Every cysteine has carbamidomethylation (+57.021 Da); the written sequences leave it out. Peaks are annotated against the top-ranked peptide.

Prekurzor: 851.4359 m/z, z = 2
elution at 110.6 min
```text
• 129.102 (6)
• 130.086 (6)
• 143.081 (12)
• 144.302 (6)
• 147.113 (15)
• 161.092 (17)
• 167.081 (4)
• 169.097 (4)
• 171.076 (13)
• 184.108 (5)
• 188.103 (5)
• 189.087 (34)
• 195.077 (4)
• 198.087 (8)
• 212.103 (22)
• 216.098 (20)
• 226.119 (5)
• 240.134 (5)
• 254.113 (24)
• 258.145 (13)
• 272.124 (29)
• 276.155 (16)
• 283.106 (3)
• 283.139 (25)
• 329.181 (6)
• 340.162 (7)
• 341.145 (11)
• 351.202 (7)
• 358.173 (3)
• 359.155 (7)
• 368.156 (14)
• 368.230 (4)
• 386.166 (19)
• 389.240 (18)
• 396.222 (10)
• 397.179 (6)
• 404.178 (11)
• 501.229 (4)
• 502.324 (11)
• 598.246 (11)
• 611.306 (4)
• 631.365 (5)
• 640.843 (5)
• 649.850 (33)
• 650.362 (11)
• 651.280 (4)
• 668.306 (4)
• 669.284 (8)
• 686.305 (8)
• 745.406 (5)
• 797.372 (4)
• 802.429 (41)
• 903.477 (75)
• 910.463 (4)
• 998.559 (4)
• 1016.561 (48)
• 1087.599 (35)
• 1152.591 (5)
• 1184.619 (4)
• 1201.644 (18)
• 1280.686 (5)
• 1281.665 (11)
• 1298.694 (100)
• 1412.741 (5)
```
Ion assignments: 129.102 = y1-H2O | 130.086 = y1-NH3 | 147.113 = y1 | 161.092 = a2 | 171.076 = b2-H2O | 184.108 = internal-NP-CO | 188.103 = internal-TN-CO | 189.087 = b2 | 198.087 = internal-TN-H2O | 212.103 = internal-NP | 216.098 = internal-TN | 258.145 = y2-H2O | 272.124 = b3-H2O | 276.155 = y2 | 283.139 = internal-PNA | 386.166 = b4-H2O | 389.240 = y3 | 396.222 = internal-PNAL | 397.179 = internal-NPNA | 404.178 = b4 | 501.229 = b5 | 502.324 = y4 | 598.246 = b6-NH3 | 631.365 = y5 | 640.843 = y12-H2O²⁺ | 649.850 = y12²⁺ | 668.306 = b7-H2O | 669.284 = b7-NH3 | 686.305 = b7 | 745.406 = y6 | 802.429 = y7 | 903.477 = y8 | 998.559 = y9-H2O | 1016.561 = y9 | 1087.599 = y10 | 1184.619 = y11-NH3 | 1201.644 = y11 | 1280.686 = y12-H2O | 1281.665 = y12-NH3 | 1298.694 = y12 | 1412.741 = y13
Plausible peptides: {"STTNPNALTGNELLEK": "99%"}
Modified residues: none
Molecular formula: C71H120N20O28
Theoretical neutral mass: 1700.8581 Da
Precursor mass error: -0.5 ppm
Measured neutral mass: 1700.857 Da

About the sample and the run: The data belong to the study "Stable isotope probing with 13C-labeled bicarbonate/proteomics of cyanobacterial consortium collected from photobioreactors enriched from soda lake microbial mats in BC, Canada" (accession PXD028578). The sample was obtained from Phormidium sp. OSCR. Proteins were proteolysed with trypsin. Spectra were recorded on Q Exactive using HCD fragmentation.